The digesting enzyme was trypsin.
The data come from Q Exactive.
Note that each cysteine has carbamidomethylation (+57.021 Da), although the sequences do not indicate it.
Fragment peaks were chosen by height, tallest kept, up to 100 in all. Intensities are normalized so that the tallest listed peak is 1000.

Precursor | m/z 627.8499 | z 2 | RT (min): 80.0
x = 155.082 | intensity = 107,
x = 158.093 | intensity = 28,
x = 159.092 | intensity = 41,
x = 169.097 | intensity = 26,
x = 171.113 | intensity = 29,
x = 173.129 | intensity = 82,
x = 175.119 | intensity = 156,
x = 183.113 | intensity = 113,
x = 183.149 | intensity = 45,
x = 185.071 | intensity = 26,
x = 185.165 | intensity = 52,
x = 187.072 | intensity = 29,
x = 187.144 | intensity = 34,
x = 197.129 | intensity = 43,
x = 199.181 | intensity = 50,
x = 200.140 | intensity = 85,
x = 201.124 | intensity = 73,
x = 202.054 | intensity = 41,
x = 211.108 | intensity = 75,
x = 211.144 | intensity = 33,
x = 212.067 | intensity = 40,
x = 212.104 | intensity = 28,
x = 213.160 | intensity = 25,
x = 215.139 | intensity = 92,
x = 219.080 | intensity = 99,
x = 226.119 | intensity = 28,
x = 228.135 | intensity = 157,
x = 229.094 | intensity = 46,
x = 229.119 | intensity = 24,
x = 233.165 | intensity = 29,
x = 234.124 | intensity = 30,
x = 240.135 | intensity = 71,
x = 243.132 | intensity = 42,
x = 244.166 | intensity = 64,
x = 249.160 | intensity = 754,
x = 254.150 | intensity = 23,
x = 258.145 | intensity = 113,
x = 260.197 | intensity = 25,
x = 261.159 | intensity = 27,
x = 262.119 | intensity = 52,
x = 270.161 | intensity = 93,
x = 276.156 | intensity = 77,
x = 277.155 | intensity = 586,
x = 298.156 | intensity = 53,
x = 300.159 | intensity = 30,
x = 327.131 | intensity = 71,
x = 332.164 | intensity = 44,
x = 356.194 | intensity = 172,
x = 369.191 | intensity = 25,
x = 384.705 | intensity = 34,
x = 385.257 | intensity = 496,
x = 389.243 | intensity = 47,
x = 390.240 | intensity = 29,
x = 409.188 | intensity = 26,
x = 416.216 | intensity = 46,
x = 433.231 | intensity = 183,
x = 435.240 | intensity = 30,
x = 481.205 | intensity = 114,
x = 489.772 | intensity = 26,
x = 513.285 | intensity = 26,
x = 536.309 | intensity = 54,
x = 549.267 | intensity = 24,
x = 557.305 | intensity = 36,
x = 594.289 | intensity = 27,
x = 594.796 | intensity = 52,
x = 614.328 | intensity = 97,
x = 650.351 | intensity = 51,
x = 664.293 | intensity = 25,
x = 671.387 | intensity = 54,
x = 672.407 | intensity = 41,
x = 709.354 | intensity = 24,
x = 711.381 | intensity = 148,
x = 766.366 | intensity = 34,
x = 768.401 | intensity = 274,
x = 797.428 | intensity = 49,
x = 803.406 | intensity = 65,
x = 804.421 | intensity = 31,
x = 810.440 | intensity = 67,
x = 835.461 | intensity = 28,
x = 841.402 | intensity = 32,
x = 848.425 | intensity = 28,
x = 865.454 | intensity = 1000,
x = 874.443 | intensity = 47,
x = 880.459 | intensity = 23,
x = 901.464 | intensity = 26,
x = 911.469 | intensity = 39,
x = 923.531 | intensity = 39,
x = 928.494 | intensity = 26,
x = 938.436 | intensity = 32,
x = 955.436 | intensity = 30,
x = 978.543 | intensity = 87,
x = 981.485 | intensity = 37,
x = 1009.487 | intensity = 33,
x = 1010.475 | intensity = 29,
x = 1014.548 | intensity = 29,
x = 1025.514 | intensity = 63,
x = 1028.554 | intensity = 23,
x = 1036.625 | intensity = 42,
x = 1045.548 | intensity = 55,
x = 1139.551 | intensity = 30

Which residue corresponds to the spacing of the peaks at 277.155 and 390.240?
Gap: 113.085 | Match: leucine or isoleucine (L/I) | Residue mass: 113.084

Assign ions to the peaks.
175.119 → y1
385.257 → y3
557.305 → y5
614.328 → y6
711.381 → y7
356.194 → y7^2+
768.401 → y8
384.705 → y8^2+
865.454 → y9
433.231 → y9^2+
978.543 → y10
489.772 → y10^2+
277.155 → b2
390.240 → b3
158.093 → y1-NH3
848.425 → y9-NH3
249.160 → a2
155.082 → int(PG)
183.149 → int(LP-CO)
211.144 → int(LP)
212.104 → int(GPG)
327.131 → int(PGGD)
481.205 → int(PGPGGD)

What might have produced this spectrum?
  YILPGPGGDPIR: 99%

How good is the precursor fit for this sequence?
The calculated m/z equals 627.8457; accordingly, the error equals +6.7 ppm.

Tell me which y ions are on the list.
y1, y3, y5, y6, y7, y8, y9 and y10.